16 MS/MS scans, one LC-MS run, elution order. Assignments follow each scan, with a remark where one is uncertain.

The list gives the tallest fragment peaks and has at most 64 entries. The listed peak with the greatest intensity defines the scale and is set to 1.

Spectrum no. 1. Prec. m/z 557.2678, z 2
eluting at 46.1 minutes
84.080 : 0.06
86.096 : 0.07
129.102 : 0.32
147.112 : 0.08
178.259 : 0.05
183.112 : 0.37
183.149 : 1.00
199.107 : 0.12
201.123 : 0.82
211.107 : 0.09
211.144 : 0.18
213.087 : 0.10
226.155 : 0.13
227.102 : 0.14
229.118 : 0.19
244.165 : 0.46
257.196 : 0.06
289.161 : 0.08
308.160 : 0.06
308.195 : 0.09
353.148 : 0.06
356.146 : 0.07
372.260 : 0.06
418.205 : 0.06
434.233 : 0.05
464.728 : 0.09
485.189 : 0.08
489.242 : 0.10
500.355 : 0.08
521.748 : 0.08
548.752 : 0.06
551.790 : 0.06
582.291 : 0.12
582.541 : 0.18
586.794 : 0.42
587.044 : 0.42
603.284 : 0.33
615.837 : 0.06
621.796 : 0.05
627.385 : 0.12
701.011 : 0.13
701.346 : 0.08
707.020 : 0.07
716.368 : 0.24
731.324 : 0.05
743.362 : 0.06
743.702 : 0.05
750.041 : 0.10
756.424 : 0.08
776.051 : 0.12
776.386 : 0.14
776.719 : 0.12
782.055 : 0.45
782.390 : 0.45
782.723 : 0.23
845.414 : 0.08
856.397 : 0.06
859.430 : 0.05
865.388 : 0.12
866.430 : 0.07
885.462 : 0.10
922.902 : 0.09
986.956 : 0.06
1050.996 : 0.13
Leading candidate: ANT(-18.01)EINAENR
Estimated confidence: weak
Observed mass: 1112.521 Da
Annotated peaks: y2 +NR (289.161) | y3 +E (418.205) | y4 +A (489.242) | y5 +N (603.284) | y6 +I (716.368) | y7 +E (845.414) | y8++ +T(-18.01) (464.728) | y9++ +N (521.748) | precursor-NH3++ (548.752) | immonium L/I (86.096)

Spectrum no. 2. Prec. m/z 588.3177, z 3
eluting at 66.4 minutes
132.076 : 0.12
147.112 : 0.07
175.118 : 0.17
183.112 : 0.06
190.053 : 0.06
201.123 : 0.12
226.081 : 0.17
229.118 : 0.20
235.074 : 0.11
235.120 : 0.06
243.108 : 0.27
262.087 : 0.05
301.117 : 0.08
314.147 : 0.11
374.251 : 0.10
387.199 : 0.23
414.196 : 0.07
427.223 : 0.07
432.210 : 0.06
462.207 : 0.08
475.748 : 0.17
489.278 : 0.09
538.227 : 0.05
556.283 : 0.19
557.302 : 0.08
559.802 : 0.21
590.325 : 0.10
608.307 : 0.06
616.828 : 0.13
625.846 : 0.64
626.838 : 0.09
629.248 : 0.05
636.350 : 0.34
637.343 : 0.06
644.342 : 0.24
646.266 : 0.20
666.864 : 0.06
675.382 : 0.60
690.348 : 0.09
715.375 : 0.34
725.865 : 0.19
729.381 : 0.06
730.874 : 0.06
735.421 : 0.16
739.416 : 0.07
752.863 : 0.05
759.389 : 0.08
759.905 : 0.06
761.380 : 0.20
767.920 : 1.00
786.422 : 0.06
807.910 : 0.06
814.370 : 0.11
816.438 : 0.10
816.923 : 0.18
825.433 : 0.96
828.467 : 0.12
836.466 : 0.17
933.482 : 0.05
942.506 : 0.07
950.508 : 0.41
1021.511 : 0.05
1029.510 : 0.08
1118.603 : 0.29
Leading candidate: IN(+0.98)GQVAERPQHLIMR
Estimated confidence: very strong
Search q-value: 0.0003; Observed mass: 1761.931 Da
Annotated peaks: y1 +R (175.118) | y9++ (590.325) | y10++ +A (625.846) | y11++ +V (675.382) | y12++ +Q (739.416) | y13++ +G (767.920) | y14++ +N(+0.98) (825.433) | b2 +IN(+0.98) (229.118) | b4 +GQ (414.196) | y10-H2O++ (616.828) | y11-NH3++ (666.864) | y13-NH3++ (759.389) | y14-H2O++ (816.438) | y14-NH3++ (816.923) | a2 (201.123) | internal N(+0.98)GQ (301.117)

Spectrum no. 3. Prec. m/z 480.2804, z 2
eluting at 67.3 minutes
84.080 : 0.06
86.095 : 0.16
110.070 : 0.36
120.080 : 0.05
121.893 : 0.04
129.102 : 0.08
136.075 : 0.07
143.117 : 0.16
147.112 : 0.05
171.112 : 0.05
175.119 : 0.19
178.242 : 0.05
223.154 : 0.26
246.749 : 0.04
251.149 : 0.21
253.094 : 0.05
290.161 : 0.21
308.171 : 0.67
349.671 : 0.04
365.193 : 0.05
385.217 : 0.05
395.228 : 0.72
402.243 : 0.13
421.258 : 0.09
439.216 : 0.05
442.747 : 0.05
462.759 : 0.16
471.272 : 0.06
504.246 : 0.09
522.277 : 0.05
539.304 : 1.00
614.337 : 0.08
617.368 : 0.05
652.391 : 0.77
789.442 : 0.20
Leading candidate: GLHIHNIR
Estimated confidence: very strong
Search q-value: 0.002; Observed mass: 958.546 Da
Annotated peaks: y1 +R (175.119) | y3 +NI (402.243) | y4 +H (539.304) | y5 +I (652.391) | y6 +H (789.442) | y6++ (395.228) | b2 +GL (171.112) | b3 +H (308.171) | b4 +I (421.258) | y3-NH3 (385.217) | y4-NH3 (522.277) | b3-H2O (290.161) | a2 (143.117) | precursor-H2O++ (471.272) | internal LH-CO (223.154) | internal LH (251.149) | internal IHN (365.193) | immonium L/I (86.095) | immonium H (110.070)

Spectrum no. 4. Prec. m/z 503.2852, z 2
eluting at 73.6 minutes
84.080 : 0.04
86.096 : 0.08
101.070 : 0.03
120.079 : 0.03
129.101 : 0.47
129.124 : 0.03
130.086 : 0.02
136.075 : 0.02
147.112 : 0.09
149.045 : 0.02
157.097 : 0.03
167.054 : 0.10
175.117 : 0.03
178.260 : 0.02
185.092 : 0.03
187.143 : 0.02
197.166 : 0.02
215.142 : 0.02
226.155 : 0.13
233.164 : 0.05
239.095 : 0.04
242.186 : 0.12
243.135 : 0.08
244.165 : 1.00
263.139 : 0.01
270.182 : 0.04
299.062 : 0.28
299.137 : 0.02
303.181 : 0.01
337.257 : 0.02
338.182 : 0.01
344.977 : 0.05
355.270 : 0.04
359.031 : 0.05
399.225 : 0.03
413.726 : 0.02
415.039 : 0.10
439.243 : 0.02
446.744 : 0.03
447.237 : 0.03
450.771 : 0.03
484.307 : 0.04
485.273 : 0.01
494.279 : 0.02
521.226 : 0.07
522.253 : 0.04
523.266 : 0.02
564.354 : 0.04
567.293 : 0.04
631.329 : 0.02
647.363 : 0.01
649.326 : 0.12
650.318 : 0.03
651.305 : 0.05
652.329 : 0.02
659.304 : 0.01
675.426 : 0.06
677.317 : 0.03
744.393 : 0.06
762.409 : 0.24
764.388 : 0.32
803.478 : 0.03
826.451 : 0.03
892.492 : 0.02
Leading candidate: LKLEYDPK
Estimated confidence: very strong
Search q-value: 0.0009; Observed mass: 1004.556 Da
Annotated peaks: y1 +K (147.112) | y2 +P (244.165) | y4 +YD (522.253) | y5 +E (651.305) | y6 +L (764.388) | y7 +K (892.492) | y7++ (446.744) | b2 +LK (242.186) | b3 +L (355.270) | b4 +E (484.307) | b5 +Y (647.363) | b6 +D (762.409) | y1-H2O (129.101) | y1-NH3 (130.086) | y2-H2O (226.155) | b3-H2O (337.257) | b6-H2O (744.393) | precursor-H2O++ (494.279) | internal LE (243.135) | internal LEYD (521.226) | immonium K-NH3 (84.080) | immonium L/I (86.096) | immonium Y (136.075)

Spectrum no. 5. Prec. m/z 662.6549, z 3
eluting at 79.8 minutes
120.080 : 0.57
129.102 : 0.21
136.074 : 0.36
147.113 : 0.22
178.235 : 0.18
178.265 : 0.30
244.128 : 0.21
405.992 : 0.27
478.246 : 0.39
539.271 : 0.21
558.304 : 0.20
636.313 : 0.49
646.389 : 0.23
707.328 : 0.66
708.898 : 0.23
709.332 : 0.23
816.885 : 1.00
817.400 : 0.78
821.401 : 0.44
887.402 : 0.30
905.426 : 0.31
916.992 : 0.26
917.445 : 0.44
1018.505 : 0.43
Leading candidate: YFTHASPTLFNAGTPHPQ
Estimated confidence: strong
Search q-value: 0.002; Observed mass: 1984.943 Da
Annotated peaks: y2 +PQ (244.128) | y4 +PH (478.246) | y6 +GT (636.313) | y8 +NA (821.401) | b6 (707.328) | b8 +PT (905.426) | b9 +L (1018.505) | b8-H2O (887.402) | immonium F (120.080) | immonium Y (136.074)

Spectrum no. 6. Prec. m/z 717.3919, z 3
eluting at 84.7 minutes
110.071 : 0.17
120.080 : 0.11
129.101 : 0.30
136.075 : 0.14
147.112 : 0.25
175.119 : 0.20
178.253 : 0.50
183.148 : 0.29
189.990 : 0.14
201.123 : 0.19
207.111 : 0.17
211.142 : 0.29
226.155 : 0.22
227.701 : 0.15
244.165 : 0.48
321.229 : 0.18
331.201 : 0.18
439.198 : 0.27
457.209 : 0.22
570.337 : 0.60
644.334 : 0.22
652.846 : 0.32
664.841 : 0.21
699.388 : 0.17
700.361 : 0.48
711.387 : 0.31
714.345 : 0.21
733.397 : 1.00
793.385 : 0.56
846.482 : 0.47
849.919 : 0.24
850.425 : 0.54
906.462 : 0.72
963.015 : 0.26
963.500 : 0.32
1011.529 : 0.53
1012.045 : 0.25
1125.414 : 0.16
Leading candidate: unknown
Observed mass: 2149.154 Da

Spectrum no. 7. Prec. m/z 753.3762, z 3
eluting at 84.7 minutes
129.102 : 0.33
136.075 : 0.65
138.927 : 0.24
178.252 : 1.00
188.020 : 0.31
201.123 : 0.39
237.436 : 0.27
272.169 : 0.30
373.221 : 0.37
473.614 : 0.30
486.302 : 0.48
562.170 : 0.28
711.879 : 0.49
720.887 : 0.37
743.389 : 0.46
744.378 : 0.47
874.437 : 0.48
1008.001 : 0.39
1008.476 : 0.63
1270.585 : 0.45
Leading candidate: LEASRPESLDDGIDC[+71.0371]VITPR at M+1
Estimated confidence: strong
Observed mass: 2257.107 Da (M+1 peak)
Annotated peaks: y2 +PR (272.169) | y3 +T (373.221) | y4 +I (486.302) | y7 +DC[+71.0371]V (874.437) | y18++ (1008.001) | b12 (1270.585)

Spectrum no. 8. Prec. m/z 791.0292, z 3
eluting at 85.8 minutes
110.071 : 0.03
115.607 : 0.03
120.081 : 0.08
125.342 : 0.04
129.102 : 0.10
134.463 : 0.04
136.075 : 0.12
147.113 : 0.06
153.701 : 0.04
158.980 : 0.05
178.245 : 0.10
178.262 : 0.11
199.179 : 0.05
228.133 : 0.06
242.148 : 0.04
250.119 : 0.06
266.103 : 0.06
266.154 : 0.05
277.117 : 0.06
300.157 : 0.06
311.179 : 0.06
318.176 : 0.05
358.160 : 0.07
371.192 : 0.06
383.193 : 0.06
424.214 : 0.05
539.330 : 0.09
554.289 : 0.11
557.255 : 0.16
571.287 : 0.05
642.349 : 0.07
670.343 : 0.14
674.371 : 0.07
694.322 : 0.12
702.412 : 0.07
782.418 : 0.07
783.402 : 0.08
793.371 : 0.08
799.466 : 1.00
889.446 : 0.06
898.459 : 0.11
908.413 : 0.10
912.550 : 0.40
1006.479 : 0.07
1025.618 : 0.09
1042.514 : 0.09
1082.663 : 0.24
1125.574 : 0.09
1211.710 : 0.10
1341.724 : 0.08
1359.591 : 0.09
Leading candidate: KPVDIEDTIN[+0.9840]YC[+71.0371]DVNDFNGK
Estimated confidence: moderate
Observed mass: 2370.066 Da
Annotated peaks: y1 +K (147.113) | y3 +NG (318.176) | y6 +NDF (694.322) | y7 +V (793.371) | y8 +D (908.413) | b8 (898.459) | y1-H2O (129.102) | immonium F (120.081) | immonium Y (136.075)

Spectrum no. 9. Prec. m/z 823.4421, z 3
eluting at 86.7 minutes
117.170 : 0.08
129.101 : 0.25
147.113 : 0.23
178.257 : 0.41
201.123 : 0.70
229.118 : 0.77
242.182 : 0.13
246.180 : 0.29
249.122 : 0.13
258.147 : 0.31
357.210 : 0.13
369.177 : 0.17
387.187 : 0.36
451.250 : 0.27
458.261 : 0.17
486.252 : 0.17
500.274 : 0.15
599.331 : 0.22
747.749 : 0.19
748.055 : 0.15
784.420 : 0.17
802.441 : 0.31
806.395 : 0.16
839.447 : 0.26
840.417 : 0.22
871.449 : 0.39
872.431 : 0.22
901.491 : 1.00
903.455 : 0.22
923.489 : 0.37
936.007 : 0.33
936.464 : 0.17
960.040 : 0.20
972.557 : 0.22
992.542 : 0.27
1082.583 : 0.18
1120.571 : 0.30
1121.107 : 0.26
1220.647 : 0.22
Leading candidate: no peptide assigned
Observed mass: 2467.304 Da

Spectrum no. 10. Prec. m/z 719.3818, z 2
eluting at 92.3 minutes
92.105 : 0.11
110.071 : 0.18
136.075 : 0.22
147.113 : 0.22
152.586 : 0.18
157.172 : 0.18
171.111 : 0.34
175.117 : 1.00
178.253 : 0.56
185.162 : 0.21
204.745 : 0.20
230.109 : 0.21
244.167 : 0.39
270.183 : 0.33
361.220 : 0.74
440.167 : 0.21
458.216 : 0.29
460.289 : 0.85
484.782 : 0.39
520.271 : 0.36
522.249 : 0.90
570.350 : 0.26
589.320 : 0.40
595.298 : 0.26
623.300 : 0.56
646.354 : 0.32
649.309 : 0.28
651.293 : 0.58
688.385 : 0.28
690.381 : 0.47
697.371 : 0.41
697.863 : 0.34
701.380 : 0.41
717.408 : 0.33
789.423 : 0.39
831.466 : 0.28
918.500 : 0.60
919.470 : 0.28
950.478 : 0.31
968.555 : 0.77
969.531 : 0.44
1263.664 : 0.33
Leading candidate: GIVLDEVTEVSVR with a sodium ion in place of a proton (+21.982 Da); the site is not settled
Estimated confidence: strong
Observed mass: 1436.749 Da
Annotated peaks: y1 +R (175.117) | y3 +SV (361.220) | y4 +V (460.289) | y5 +E (589.320) | y6 +T (690.381) | y8 +EV (918.500) | b2 +GI (171.111) | b3 +V (270.183) | b5 +LD(+21.98) (520.271) | b6 +E (649.309) | b12 (1263.664)

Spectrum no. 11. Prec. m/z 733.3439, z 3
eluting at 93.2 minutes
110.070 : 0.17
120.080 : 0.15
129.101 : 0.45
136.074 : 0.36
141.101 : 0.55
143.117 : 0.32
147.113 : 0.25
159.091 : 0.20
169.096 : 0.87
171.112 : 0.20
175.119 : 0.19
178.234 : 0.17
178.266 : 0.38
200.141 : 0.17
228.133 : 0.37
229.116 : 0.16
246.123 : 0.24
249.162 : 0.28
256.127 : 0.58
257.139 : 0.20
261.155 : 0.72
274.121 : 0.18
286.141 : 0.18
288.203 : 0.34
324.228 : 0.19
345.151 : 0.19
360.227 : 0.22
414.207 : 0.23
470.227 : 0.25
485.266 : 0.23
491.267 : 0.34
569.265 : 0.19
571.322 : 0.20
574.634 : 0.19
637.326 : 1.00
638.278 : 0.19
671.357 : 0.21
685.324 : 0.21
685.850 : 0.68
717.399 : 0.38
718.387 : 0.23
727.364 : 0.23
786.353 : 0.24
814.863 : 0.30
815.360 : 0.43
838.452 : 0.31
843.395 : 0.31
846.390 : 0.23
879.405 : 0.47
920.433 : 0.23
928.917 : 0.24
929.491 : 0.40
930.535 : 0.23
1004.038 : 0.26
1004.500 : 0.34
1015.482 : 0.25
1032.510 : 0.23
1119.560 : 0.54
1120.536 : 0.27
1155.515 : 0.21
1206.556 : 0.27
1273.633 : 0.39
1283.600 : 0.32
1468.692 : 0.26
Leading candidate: PASWASMNAYSGHSFIMVNK
Estimated confidence: very strong
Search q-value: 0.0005; Observed mass: 2197.010 Da
Annotated peaks: y1 +K (147.113) | y2 +N (261.155) | y3 +V (360.227) | y4 +M (491.267) | y7 +SFI (838.452) | y9 +GH (1032.510) | y10 +S (1119.560) | y15++ (843.395) | y18++ +SWA (1015.482) | b2 +PA (169.096) | b3 +S (256.127) | y1-H2O (129.101) | a2 (141.101) | a3 (228.133) | immonium H (110.070) | immonium F (120.080) | immonium Y (136.074) | immonium W (159.091)

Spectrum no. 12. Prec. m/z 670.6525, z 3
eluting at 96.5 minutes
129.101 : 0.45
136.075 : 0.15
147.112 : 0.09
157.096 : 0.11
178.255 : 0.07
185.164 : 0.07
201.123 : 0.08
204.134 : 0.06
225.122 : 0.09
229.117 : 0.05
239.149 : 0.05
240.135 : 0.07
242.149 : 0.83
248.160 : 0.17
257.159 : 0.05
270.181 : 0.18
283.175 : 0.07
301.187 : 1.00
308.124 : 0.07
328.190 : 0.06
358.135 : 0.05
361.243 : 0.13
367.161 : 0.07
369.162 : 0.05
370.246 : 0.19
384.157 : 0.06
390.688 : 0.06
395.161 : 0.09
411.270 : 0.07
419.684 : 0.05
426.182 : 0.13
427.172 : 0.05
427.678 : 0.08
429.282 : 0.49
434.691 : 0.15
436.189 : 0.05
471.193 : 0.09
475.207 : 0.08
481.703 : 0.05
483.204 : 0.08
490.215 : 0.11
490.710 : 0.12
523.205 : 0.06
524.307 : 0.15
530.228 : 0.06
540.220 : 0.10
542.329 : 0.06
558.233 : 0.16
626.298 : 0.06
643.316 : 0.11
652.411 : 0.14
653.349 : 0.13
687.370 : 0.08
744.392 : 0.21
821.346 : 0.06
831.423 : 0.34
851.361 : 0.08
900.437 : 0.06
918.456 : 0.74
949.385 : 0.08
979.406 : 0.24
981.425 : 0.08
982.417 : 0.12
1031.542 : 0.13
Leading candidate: GVLVSLNDQISSGYYITK with an iron(III) ion in place of three protons (+52.911 Da); the site is not settled
Estimated confidence: strong
Observed mass: 2008.936 Da
Annotated peaks: y1 +K (147.112) | y2 +T (248.160) | y3 +I (361.243) | y4 +Y (524.307) | y5 +Y (687.370) | y6 +G (744.392) | y7 +S (831.423) | y8 +S (918.456) | y9 +I (1031.542) | y14++ (821.346) | b2 +GV (157.096) | b3 +L (270.181) | b9 (979.406) | y8-H2O (900.437) | a2 (129.101) | internal SGY (308.124) | internal GYY (384.157) | immonium Y (136.075)

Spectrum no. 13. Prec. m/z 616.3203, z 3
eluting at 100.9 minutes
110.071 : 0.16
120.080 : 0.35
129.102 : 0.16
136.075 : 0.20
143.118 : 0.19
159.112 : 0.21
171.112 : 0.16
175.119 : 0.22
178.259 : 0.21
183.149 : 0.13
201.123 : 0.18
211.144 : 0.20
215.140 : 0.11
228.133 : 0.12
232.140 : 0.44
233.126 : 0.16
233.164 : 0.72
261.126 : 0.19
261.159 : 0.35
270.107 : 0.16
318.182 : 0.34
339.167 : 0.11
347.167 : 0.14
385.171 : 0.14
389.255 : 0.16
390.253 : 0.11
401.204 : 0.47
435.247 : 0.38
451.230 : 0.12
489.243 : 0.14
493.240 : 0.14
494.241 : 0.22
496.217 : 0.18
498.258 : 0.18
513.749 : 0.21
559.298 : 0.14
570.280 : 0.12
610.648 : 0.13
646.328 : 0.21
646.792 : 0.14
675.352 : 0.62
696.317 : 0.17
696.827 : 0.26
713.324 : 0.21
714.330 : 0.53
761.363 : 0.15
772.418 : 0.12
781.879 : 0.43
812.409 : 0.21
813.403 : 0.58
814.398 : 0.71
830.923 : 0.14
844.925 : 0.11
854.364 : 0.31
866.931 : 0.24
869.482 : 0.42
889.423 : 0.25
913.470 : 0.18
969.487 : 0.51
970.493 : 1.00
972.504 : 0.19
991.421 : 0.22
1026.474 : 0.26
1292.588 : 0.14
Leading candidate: LGLGLVGMLHSYDGEQR at M+2
Estimated confidence: moderate
Observed mass: 1845.939 Da (M+2 peak)
Annotated peaks: y1 +R (175.119) | y4 +GEQ (489.243) | y7 +SYD (854.364) | y8 +H (991.421) | y8++ (496.217) | y11 +GML (1292.588) | y11++ (646.792) | y12++ +V (696.317) | b2 +LG (171.112) | a2 (143.118) | immonium H (110.071) | immonium Y (136.075)

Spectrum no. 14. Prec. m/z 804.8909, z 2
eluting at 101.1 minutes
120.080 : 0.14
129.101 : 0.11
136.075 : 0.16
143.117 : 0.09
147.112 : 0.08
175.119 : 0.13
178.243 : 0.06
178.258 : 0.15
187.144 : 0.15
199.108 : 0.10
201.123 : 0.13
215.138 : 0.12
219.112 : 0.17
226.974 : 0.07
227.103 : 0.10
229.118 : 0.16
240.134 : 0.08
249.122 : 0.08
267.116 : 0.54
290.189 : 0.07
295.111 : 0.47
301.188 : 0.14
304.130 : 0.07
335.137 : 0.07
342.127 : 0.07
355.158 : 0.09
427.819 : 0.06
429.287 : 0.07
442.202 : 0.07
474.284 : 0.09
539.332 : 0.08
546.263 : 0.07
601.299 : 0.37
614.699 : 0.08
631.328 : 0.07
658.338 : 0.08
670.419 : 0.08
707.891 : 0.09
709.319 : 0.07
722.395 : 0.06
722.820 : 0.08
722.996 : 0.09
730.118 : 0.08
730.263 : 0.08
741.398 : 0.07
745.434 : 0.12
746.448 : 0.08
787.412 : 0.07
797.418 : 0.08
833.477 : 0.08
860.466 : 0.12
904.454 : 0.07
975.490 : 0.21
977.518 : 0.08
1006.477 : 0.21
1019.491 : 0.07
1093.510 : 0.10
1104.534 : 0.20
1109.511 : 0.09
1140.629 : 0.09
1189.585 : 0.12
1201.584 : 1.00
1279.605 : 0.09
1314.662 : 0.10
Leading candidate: YMLPEDDSAIIWR
Estimated confidence: very strong
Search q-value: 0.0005; Observed mass: 1607.767 Da
Annotated peaks: y1 +R (175.119) | y3 +IW (474.284) | y6 +SAI (745.434) | y7 +D (860.466) | y8 +D (975.490) | y9 +E (1104.534) | y10 +P (1201.584) | y10++ (601.299) | y11 +L (1314.662) | b2 +YM (295.111) | a2 (267.116) | internal PE-CO (199.108) | internal PE (227.103) | internal PED (342.127) | immonium Y (136.075)

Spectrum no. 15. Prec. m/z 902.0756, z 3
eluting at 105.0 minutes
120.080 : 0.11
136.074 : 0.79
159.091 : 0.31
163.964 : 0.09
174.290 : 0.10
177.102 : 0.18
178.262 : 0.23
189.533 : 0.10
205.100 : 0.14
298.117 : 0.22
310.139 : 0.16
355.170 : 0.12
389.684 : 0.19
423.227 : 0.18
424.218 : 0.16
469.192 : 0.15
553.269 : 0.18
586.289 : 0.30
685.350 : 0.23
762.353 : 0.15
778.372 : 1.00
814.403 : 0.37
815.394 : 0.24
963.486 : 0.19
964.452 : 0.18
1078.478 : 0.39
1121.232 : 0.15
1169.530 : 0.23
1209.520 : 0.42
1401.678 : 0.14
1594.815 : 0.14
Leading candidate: GFYPPDIYVEWQMN(+0.98)GQPQENYK
Estimated confidence: moderate
Next best: GFYPPDIYVEWQMNGQ(+0.98)PQENYK, very weak
The site of the modification is ambiguous.
Observed mass: 2703.205 Da
Annotated peaks (best match): y3 +NYK (424.218) | y6 +PQE (778.372) | y9 +N(+0.98)GQ (1078.478) | y10 +M (1209.520) | a2 (177.102) | internal PPD (310.139) | internal PPDIY (586.289) | internal PPDIYV (685.350) | immonium F (120.080) | immonium Y (136.074) | immonium W (159.091)

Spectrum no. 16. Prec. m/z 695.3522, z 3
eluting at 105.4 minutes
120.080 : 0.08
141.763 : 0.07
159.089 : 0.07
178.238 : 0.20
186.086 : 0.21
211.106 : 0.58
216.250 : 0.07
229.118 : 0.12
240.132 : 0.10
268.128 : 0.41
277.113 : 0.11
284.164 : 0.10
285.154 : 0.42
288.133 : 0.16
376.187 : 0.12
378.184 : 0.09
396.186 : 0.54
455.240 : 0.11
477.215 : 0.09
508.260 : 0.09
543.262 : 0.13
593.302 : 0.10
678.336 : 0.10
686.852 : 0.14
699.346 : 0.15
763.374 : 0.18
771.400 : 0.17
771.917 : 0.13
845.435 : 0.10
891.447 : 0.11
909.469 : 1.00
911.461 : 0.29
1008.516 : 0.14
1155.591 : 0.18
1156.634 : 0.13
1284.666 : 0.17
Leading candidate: IN(-17.03)GQFGTVEFVPIHFMHK
Estimated confidence: weak
Observed mass: 2083.035 Da
Annotated peaks: y5 (699.346) | y7 +PI (909.469) | y7++ (455.240) | y9 +FV (1155.591) | y10 +E (1284.666) | y13++ +GTV (771.400) | b2 +IN(-17.03) (211.106) | b3 +G (268.128) | b4 +Q (396.186) | b5 +F (543.262) | b4-H2O (378.184) | a3 (240.132) | internal GQ (186.086) | internal VE (229.118) | internal VEF (376.187) | immonium F (120.080)

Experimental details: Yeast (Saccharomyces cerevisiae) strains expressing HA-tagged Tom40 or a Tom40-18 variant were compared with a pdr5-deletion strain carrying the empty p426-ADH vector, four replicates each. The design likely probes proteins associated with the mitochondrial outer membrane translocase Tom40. Experimental condition: organism: Saccharomyces cerevisiae. Digestion enzyme: trypsin. Peptides were fragmented with HCD.